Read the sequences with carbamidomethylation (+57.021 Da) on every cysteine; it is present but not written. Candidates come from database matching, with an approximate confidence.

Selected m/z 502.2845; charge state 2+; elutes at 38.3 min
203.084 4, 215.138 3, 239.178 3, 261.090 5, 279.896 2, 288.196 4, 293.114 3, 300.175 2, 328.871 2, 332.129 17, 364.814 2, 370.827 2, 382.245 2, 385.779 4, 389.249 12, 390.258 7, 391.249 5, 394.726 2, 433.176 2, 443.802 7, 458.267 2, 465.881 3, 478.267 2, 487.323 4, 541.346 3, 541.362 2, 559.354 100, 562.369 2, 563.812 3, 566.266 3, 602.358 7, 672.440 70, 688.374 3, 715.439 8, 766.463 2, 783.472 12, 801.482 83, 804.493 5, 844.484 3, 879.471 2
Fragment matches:
mz,ion
203.084,b(2)
215.138,int(LT)
261.090,int(ME)
332.129,b(3)
389.249,y(3)
541.346,y(5)-H2O
559.354,y(5)
672.440,y(6)
783.472,y(7)-H2O
801.482,y(7)
ID: AMELGLTIR
ID confidence: confident
Formula: C43H78N12O13S | Explained intensity: 75% | Backbone bonds with an ion: 4 of 8 | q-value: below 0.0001 | Protein match: 3-deoxy-manno-octulosonate cytidylyltransferase (CCNA_03029, A0A0H3CB80) | Residues: 209-217 | Organism: Caulobacter vibrioides | Neutral mass: 1002.554 Da | Stretches of unproven order: A1-M2, G5-L6, T7-R9

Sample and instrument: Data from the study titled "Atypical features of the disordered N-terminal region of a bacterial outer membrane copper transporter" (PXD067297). The biological material was derived from Caulobacter vibrioides NA1000. Conditions of this sample: strain: NA1000; medium: PYE. Enzyme used for proteolysis: trypsin. Analysis was carried out on timsTOF Pro.